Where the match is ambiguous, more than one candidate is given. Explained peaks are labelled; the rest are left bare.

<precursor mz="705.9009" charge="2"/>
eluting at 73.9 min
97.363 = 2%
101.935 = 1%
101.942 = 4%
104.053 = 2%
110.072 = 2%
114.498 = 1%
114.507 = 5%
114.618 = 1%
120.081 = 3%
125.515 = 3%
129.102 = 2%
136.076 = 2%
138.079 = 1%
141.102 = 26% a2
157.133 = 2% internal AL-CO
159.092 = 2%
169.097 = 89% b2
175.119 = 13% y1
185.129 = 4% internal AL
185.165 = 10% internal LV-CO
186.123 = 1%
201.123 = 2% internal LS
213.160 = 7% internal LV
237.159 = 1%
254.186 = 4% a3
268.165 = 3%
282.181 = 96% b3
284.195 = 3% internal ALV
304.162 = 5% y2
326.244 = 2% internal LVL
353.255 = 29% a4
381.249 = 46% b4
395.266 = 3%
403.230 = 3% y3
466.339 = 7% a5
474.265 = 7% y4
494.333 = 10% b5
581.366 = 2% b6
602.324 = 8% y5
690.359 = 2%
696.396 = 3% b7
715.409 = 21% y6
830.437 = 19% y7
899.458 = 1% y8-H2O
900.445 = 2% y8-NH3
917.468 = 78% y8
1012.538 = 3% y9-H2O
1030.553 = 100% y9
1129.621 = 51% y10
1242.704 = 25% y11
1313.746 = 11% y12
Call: PALVLSDLQAVER (confidence 99%)
Monoisotopic mass: 1409.7878 Da; Error: -0.4 ppm; Share of listed intensity explained: 94%; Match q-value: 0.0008; Protein: Phenylalanine--tRNA ligase beta subunit (pheT, A1B4B0); Observed mass: 1409.787 Da; Residues the ladder does not order: none

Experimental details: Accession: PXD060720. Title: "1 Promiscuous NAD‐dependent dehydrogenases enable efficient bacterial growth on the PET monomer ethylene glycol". The sample is from Paracoccus denitrificans SD1. Recorded for this sample: material: cells. Protease used: trypsin. For these measurements the instrument was Orbitrap Exploris 480 and fragmentation was done by HCD.